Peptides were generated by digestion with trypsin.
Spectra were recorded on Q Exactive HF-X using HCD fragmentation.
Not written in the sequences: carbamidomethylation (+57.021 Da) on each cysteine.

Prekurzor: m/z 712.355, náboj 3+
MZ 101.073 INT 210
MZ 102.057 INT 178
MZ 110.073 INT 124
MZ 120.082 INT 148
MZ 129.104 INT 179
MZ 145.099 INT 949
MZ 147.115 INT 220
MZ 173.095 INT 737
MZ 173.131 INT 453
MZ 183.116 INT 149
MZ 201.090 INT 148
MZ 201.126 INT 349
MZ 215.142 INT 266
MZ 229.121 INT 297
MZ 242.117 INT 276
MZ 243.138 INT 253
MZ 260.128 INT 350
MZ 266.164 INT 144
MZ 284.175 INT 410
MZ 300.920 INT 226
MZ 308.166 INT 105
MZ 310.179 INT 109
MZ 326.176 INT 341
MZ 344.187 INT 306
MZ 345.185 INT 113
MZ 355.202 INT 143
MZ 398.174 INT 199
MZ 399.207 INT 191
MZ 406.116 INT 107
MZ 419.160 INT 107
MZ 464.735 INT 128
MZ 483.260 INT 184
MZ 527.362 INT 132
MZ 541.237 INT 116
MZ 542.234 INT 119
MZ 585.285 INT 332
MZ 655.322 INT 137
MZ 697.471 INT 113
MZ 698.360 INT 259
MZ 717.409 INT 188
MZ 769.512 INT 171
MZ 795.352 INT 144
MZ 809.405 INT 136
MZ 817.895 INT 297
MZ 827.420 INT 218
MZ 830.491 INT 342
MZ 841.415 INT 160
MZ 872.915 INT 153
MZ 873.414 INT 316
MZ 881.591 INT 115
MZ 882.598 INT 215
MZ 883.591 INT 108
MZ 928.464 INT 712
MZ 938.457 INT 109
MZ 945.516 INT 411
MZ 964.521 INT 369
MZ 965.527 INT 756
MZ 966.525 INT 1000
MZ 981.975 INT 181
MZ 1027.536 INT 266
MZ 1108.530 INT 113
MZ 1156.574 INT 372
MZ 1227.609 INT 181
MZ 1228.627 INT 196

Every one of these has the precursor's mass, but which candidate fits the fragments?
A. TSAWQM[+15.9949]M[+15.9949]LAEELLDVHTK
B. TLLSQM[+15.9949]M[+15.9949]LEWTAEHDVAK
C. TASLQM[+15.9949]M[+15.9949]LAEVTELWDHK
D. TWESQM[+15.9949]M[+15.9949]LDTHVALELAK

C. How many b and y ions match? 3 for A, 3 for B, 16 for C and 1 for D.

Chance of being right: 0.99
Matched peaks: immonium Q (101.073), immonium E (102.057), immonium H (110.073), y_1-H2O+ (129.104), a_2+ (145.099), y_1+ (147.115), b_2+ (173.095), internal-SL-CO (173.131), internal-SL-H2O (183.116), internal-AE (201.090), internal-SL (201.126), internal-EL-CO (215.142), internal-EV (229.121), b_3-H2O+ (242.117), internal-EL (243.138), b_3+ (260.128), y_2-H2O+ (266.164), y_2+ (284.175), internal-TEL-H2O (326.176), internal-TEL (344.187), b_4-H2O+ (355.202), y_3+ (399.207), y_7++ (464.735), b_5-H2O+ (483.260), y_4+ (585.285), y_5+ (698.360), b_7+ (795.352), y_6-H2O+ (809.405), y_13++ (817.895), y_6+ (827.420), y_14-H2O++ (872.915), y_14-NH3++ (873.414), y_7+ (928.464), y_15++ (938.457), y_16++ (981.975), y_8+ (1027.536), b_10+ (1108.530), y_9+ (1156.574), y_10+ (1227.609)